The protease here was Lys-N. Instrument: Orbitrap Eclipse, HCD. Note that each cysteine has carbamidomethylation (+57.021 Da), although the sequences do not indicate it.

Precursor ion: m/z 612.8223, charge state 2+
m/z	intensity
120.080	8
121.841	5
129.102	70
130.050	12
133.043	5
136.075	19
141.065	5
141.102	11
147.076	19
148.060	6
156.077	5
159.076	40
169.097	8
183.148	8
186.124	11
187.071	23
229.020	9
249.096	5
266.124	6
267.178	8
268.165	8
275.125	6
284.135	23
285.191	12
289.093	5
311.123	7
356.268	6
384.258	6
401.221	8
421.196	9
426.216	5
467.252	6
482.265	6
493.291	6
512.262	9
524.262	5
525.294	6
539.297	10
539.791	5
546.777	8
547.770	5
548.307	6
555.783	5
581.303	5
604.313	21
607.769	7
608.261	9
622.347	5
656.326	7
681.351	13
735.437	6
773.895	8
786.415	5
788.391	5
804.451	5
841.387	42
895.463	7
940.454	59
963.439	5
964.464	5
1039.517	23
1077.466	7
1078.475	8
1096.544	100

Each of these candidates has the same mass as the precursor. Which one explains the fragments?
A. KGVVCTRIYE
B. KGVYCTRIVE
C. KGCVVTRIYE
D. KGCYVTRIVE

A
The counts of b and y ions that match are 13 for A, 7 for B, 8 for C and 5 for D.

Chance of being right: 99%
Identified fragments: y9 at 1096.54, y7 at 940.45, y6 at 841.39, y8 at 1039.52, p-NH3++ at 604.31, imm(Y) at 136.08, y5 at 681.35, y1-H2O at 130.05, b3 at 285.19, b2 at 186.12, b9++ at 539.30, y6++ at 421.20, b7++ at 401.22, b3-NH3 at 268.17, b3-H2O at 267.18, b2-NH3 at 169.10, y2 at 311.12, y1 at 148.06, a4 at 356.27, b4 at 384.26, imm(C(cam)) at 133.04